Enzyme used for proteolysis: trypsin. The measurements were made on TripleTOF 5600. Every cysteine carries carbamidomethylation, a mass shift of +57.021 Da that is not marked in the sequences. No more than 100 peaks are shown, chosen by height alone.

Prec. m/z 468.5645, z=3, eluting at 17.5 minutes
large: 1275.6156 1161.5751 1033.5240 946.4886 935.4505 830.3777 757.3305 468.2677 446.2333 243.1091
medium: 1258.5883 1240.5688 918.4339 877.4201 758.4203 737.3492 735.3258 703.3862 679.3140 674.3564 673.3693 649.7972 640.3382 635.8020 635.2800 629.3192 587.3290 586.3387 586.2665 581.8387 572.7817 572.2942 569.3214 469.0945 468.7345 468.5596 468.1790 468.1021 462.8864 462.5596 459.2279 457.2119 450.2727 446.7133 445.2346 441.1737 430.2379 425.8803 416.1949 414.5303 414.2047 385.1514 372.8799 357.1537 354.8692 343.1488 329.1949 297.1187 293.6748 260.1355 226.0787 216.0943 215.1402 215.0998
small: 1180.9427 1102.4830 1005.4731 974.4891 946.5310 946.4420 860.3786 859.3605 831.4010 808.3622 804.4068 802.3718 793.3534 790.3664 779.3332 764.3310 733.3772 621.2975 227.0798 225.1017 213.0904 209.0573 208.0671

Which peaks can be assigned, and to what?
y10	1033.5240
y9	946.4886
y12	1275.6156
y11	1161.5751
b3	243.1091
y7	758.4203
y12-NH3	1258.5883
y11-NH3++	572.7817
y12+++	425.8803
y5-NH3	569.3214
prec-NH3+++	462.8864
y8++	445.2346
prec-H2O+++	462.5596
y5	586.3387
b3-NH3	226.0787
y6++	329.1949
y5++	293.6748
y11-H2O++	572.2942
b5-NH3	441.1737
y12-H2O++	629.3192
b3-H2O	225.1017
b3-NH3 iso1	227.0798

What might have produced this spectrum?
GANQSGMTAPGTRR (prob. 99%)